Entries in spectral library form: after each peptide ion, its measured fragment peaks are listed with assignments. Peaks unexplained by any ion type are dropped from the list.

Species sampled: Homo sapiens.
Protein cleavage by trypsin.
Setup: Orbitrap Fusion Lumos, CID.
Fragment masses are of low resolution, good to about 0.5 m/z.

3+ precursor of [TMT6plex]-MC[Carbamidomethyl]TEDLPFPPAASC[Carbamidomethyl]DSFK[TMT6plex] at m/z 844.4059
376.3: 134 [y1]
646.1: 82 [y10-H2O^2]
655.1: 1000 [y10^2]
866.4: 25 [b5]
885.5: 34 [y5]
886.6: 23 [y5 M+1]
972.5: 47 [y6]
979.5: 130 [b6]
980.4: 73 [b6 M+1]
1043.5: 27 [y7]
1223.6: 315 [b8]
1308.7: 59 [y10]
ID confidence: near certain, 99%